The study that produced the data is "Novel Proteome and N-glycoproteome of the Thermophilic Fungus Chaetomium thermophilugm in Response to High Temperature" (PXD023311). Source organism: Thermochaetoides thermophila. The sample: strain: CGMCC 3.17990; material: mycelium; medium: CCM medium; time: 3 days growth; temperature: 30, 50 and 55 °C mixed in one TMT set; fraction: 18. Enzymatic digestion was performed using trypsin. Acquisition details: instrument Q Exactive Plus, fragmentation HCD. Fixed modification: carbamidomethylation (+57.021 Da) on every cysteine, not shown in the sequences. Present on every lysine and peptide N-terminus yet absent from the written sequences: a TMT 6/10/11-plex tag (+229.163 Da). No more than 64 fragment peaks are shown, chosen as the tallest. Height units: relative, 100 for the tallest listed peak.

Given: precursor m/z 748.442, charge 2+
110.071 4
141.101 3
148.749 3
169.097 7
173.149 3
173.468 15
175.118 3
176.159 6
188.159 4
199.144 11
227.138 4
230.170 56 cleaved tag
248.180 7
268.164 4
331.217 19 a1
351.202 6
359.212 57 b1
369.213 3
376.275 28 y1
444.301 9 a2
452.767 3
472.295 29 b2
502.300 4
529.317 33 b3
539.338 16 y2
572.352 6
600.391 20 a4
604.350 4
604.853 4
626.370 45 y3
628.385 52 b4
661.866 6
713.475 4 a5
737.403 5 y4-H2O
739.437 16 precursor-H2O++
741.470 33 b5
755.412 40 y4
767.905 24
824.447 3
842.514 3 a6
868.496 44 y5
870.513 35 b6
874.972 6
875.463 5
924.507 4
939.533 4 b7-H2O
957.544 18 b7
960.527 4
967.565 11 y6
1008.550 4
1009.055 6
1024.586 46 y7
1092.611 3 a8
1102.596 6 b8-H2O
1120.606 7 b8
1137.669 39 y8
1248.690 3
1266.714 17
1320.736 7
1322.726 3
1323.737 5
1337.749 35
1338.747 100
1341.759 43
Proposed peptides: {"ELGVIESYK": 0.99}
Modifications: only the fixed ones
Chemical formula: C63[13C]8H116N12[15N]2O20
Share of listed intensity explained: 64%
Cleavages seen: 8 of 8
Protein match: T-complex protein 1 subunit beta (CTHT_0000220, G0RXS5)
Protein's organism: Chaetomium thermophilum
Observed mass: 1494.869 Da
Order taken from the database: none